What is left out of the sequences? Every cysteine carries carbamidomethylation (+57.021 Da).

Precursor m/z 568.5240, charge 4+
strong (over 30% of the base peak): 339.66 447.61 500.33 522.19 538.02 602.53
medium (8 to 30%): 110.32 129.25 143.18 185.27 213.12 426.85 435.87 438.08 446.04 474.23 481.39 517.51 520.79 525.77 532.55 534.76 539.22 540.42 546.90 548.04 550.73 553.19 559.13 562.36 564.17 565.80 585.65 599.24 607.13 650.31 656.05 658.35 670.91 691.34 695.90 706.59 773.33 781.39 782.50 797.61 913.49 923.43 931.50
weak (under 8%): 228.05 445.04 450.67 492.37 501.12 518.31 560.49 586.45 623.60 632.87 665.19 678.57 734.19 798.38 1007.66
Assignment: ADAERDDGTHEIAPDLAYRR
How sure: firm, 99%
Modified residues: none
Chemical formula: C94H147N31O35
Bond coverage: 11 of 19
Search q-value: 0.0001
Residues the ladder does not order: E4-D6, G8-T9, P14-D15, L16-R20
Interpreted peaks: 110.32 immonium H, 339.66 y5 2+, 446.04 y7 2+, 447.61 y11 3+, 481.39 y8 2+ or y12 3+, 500.33 y13 3+, 534.76 b10 2+, 538.02 y9 2+, 599.24 b11 2+, 602.53 y10 2+, 656.05 b12 2+, 658.35 b6, 670.91 y11 2+, 678.57 y5, 691.34 b13 2+, 695.90 y18 3+, 734.19 y19 3+, 773.33 b7, 797.61 b15 2+, 931.50 b9, 1007.66 y17 2+

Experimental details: The sample was prepared from Methylorubrum extorquens PA1. Recorded for this sample: strain: PA1; material: bacterial cells; setting: in planta (Arabidopsis thaliana phyllosphere). Cleaved with trypsin. Mass spectrometer: Orbitrap Fusion. Fragmentation method: HCD. Fragment m/z values are accurate only to about 0.5.